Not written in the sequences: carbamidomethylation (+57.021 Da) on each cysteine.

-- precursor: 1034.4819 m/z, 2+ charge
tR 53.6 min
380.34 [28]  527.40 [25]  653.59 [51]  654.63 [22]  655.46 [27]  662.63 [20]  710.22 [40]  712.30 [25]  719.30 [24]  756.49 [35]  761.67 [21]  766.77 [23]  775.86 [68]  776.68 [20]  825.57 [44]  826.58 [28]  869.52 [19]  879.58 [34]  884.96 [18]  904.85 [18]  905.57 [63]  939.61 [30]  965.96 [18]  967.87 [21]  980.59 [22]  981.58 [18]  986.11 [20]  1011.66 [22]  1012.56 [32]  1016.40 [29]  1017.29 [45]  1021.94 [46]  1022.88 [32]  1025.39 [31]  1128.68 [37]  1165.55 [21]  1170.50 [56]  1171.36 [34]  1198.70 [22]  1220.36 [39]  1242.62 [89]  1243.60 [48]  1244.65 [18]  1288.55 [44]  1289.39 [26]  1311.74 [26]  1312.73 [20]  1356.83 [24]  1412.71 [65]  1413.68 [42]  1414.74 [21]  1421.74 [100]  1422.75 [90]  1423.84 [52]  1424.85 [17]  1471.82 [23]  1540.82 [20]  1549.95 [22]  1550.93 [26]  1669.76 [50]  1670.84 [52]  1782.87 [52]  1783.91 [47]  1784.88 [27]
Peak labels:
1242.62: y10
1412.71: y12
1782.87: y15
1670.84: y14 isotope
1669.76: y14
1243.60: y10 isotope
1783.91: y15 isotope
825.57: b7
1413.68: y12 isotope
1128.68: y9
756.49: y6
1025.39: precursor-18(2+)
939.61: b8
826.58: b7 isotope
380.34: b3-18
655.46: b5
1311.74: b11
527.40: b4
712.30: b6
1471.82: b12
1198.70: b10
1312.73: b11 isotope
1540.82: y13
869.52: y7
965.96: y16(2+)
Rank 1: HFIEQGINVCLCQSYAK via the M+1 peak [55%]; else HFIEQGIN(+0.98)VCLCQSYAK [30%]
The extra dalton could be deamidation or an isotope peak.
Source protein: Aspartate aminotransferase, mitochondrial (Got2, P05202) | Organism: Mus musculus

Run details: Sample origin: Mus musculus. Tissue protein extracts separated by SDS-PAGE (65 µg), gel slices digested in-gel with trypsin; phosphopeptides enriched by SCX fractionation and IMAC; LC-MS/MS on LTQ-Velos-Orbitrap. Recorded for this sample: run type: fraction series; material: brain; extract: whole proteome, in-gel tryptic digest; fraction: 9. Protease: trypsin. Which fragmentation method? CID. MS2 resolution: low (0.5 m/z tolerance).